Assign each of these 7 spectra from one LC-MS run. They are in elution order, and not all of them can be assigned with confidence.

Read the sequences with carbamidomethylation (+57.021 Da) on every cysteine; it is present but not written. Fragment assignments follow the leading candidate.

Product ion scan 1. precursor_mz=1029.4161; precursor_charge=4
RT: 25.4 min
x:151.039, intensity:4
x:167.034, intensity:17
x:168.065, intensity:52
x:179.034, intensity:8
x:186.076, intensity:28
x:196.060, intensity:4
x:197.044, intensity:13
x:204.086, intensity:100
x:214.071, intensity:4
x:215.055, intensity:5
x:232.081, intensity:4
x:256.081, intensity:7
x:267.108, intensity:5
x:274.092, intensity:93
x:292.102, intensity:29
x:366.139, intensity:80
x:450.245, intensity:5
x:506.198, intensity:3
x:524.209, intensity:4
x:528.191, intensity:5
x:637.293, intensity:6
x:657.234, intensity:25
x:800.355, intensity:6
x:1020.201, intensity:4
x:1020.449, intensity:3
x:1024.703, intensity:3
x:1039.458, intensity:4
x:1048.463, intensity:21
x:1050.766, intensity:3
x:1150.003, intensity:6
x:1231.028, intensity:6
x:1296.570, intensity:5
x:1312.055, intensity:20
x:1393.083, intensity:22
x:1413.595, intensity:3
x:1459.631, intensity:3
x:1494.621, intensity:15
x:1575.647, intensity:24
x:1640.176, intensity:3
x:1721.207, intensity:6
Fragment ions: 450.245 -> y3 +FQR, 267.108 -> b2 +EH, 524.209 -> b5 +EGA, 637.293 -> b6 +I, 800.355 -> b7 +Y, 506.198 -> b5-H2O, 168.065 -> oxonium HexNAc-2H2O, 186.076 -> oxonium HexNAc-H2O, 204.086 -> oxonium HexNAc, 274.092 -> oxonium NeuAc-H2O, 292.102 -> oxonium NeuAc, 366.139 -> oxonium HexHexNAc, 528.191 -> oxonium Hex2HexNAc, 657.234 -> oxonium HexHexNAcNeuAc, 1048.463 -> Y1++, 1150.003 -> Y2++, 1231.028 -> Y3++, 1312.055 -> Y4++, 1393.083 -> Y5++
ID: EHEGAIYPDNTTDFQR plus an N-glycan near 2222 Da; its composition is open
Confidence: 90%

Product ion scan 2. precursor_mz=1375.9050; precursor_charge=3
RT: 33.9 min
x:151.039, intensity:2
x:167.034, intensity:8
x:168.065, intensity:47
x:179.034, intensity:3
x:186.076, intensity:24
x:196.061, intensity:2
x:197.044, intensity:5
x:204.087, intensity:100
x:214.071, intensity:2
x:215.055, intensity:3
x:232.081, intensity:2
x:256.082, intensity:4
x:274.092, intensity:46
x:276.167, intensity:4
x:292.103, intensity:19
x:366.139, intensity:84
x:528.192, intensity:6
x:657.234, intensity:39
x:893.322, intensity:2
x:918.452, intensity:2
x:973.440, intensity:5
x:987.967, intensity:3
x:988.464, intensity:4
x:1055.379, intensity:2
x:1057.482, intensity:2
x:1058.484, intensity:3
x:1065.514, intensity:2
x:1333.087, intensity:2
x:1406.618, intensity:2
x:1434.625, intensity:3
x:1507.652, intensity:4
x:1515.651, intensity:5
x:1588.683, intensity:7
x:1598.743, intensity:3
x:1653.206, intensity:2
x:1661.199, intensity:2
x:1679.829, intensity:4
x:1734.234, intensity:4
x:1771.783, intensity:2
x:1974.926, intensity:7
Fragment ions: none
ID: no peptide assigned

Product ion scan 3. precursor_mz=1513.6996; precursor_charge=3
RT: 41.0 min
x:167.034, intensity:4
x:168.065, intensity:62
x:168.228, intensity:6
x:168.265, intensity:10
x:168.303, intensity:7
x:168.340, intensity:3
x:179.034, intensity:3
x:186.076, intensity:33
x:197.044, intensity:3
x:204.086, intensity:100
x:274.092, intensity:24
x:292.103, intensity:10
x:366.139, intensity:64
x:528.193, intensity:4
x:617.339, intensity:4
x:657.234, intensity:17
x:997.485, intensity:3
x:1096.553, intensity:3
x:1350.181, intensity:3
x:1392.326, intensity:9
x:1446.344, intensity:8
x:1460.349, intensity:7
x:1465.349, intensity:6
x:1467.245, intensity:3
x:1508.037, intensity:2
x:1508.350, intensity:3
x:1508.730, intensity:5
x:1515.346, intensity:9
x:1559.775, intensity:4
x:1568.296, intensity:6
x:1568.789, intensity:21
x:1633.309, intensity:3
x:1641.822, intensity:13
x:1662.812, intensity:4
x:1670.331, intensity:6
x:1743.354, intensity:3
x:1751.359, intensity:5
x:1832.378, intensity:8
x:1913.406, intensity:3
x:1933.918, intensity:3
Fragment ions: none
ID: not identified

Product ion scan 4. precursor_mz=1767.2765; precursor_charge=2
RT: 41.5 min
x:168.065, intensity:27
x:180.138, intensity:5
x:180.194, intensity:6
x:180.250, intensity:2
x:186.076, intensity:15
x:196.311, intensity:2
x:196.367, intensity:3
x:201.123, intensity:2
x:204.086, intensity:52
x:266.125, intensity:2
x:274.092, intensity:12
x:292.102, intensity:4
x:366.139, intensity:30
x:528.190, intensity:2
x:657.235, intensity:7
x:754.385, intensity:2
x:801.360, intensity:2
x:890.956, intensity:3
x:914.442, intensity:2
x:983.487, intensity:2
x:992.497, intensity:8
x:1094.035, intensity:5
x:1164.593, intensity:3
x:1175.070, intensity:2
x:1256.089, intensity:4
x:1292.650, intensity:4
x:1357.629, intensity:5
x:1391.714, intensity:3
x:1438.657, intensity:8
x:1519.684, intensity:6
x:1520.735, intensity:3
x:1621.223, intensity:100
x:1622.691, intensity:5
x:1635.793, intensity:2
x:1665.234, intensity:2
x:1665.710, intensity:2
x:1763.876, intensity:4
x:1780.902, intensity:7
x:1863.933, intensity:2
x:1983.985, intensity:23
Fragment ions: 754.385 -> y6, 801.360 -> b7, 914.442 -> b8 +I, 1164.593 -> b10 +LH, 1292.650 -> b11 +Q, 1391.714 -> b12 +V, 1520.735 -> b13 +E, 201.123 -> a2, 168.065 -> oxonium HexNAc-2H2O, 186.076 -> oxonium HexNAc-H2O, 204.086 -> oxonium HexNAc, 274.092 -> oxonium NeuAc-H2O, 292.102 -> oxonium NeuAc, 366.139 -> oxonium HexHexNAc, 528.190 -> oxonium Hex2HexNAc, 657.235 -> oxonium HexHexNAcNeuAc, 890.956 -> Y0++, 992.497 -> Y1++, 1094.035 -> Y2++, 1175.070 -> Y3++, 1256.089 -> Y4++, 1780.902 -> Y0, 1983.985 -> Y1, 266.125 -> internal HQ
ID: DLQSLEDILHQVEN(+1751.62)K via the M+1 peak
Confidence: 90%
Bond coverage: 7 of 14

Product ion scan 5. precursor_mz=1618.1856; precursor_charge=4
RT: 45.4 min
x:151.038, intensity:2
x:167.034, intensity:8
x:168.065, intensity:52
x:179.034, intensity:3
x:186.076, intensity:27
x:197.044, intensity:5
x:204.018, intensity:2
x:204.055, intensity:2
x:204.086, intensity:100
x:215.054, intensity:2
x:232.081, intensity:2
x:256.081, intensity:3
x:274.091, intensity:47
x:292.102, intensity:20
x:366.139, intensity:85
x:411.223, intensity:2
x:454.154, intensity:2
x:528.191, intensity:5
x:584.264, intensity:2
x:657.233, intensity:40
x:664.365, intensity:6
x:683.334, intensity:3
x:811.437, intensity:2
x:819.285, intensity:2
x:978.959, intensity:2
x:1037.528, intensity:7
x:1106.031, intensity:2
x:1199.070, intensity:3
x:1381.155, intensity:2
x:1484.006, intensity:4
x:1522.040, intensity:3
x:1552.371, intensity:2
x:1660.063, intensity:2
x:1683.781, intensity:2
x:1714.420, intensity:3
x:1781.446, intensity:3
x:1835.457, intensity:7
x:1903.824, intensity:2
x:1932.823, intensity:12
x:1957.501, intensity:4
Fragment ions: none
ID: none found

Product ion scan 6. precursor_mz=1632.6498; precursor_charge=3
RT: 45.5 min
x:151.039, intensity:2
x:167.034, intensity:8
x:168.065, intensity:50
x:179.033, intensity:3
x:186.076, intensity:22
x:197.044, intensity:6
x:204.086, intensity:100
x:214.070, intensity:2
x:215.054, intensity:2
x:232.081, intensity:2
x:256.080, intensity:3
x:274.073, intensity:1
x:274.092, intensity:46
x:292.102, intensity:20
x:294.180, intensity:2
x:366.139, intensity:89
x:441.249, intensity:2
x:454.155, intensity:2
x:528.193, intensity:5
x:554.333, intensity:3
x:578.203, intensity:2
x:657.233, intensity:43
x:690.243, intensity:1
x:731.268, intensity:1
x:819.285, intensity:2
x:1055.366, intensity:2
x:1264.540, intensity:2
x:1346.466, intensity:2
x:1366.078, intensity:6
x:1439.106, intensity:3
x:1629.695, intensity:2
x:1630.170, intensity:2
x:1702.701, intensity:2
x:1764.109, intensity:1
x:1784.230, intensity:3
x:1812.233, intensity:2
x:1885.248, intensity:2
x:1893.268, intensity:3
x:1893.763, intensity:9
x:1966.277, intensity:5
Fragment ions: none
ID: none found

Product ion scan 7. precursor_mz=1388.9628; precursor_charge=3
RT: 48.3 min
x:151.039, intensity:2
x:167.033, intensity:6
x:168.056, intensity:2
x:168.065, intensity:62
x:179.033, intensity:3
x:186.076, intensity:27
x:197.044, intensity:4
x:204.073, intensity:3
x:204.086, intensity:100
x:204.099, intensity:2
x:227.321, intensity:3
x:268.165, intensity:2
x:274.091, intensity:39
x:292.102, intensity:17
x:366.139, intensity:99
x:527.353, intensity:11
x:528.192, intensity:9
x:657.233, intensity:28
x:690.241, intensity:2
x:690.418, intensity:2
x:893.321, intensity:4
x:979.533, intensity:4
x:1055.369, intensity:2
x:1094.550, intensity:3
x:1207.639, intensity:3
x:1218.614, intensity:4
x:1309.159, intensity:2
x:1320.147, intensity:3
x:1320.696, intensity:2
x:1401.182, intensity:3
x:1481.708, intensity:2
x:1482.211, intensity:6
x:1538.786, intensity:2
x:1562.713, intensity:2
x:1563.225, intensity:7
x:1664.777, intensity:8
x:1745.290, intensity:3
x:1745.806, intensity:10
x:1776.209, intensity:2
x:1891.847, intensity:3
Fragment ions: 527.353 -> y5, 690.418 -> y6 +Y, 979.533 -> y9 +GMT, 1094.550 -> y10 +D, 1207.639 -> y11 +I, 1538.786 -> y14 +SMI, 168.065 -> oxonium HexNAc-2H2O, 186.076 -> oxonium HexNAc-H2O, 204.086 -> oxonium HexNAc, 366.139 -> oxonium HexHexNAc, 528.192 -> oxonium Hex2HexNAc, 1481.708 -> Y4++, 1562.713 -> Y5++, 268.165 -> internal PGI, 1482.211 -> Y4++ M+1
ID: AFITNFSMIIDGMTYPGIIK with an N-glycan of about 1931 Da, composition not settled, taking the precursor as the M+2 isotope peak
Confidence: 90%

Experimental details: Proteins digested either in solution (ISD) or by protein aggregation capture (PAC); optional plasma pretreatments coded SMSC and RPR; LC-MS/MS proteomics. Sample conditions: material: plasma. The sample was digested using trypsin. Dissociation method: HCD.